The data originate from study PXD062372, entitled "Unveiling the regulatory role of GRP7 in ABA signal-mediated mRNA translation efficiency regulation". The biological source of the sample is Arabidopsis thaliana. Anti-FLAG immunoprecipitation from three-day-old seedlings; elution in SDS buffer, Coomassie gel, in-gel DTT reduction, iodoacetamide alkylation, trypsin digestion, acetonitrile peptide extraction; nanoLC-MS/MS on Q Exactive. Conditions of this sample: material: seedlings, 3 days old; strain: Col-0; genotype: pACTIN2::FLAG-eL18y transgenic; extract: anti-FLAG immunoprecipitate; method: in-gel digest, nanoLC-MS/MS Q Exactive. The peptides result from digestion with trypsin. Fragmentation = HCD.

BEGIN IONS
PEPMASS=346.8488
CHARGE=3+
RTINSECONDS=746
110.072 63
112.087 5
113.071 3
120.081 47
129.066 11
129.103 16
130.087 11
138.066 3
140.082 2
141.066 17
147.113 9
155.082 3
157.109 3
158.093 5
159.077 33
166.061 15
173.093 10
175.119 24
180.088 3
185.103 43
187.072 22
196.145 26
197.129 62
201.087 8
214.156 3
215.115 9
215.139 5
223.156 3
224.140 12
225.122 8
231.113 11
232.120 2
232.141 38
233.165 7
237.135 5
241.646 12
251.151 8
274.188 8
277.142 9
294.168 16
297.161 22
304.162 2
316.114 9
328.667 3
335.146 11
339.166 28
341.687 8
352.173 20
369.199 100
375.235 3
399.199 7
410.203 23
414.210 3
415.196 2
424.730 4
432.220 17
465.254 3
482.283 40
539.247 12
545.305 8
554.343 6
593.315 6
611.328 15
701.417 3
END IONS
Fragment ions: {"y2": 369.199, "Imm-H": 110.072, "y2(2+)": 185.103, "y3": 482.283, "int(DA-CO)": 159.077, "b3-H2O": 339.166, "y1": 175.119, "b4-H2O": 410.203, "int(DA)": 187.072, "y4-H2O(2+)": 297.161, "y2-NH3": 352.173, "y4": 611.328, "b5-H2O": 539.247, "y3(2+)": 241.646, "b2-H2O": 224.140, "int(AE-CO)": 173.093, "int(DAE)": 316.114, "y5(2+)": 341.687, "b2-NH3": 225.122, "int(AE)": 201.087, "y6(2+)": 399.199, "y4-H2O": 593.315, "y1-NH3": 158.093, "Imm-R-NH3": 112.087, "a2": 214.156, "y3-NH3": 465.254, "y1-H2O": 157.109, "y7(3+)": 304.162}
First choice: QLDAEIH(+57.02)R
Conf.: 70%
Lower-ranked matches: another sequence or form - 30%